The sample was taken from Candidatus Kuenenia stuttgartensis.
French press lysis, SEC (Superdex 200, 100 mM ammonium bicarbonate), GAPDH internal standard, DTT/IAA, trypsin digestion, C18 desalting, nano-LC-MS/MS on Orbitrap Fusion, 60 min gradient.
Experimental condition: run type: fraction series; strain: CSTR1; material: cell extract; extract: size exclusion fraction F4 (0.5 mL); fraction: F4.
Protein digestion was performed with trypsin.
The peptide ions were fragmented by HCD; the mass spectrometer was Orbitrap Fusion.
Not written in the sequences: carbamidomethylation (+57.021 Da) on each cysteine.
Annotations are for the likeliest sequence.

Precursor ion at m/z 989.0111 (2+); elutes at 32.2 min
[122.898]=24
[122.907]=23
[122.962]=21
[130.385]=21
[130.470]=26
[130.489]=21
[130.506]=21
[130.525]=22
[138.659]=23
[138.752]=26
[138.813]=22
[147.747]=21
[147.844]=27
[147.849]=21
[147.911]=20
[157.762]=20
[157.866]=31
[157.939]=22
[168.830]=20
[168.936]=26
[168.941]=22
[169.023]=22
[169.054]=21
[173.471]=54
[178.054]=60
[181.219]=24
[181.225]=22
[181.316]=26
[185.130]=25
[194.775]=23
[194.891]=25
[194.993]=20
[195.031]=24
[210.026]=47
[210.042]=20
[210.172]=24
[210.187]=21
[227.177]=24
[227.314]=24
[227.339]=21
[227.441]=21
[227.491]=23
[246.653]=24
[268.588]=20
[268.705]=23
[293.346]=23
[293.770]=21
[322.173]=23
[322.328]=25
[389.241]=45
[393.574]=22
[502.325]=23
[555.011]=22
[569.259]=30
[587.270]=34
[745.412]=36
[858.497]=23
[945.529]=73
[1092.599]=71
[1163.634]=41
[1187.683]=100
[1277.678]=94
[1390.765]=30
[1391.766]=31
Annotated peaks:
185.130,b2
389.241,y3
502.325,y4
569.259,b6-H2O
587.270,b6
745.412,y6
858.497,y7
945.529,y8
1092.599,y9
1163.634,y10
1277.678,y11
1390.765,y12
1391.766,y12 13C
Match: IAGESEINAFSLNEILEK, probability 99%
Modifications: none
Chemical formula: C87H141N21O31
Calculated mass: 1976.0102 Da
Mass error: -1.3 ppm
Order taken from the database: I1-A2, G3-E6, N13-E14, L16-K18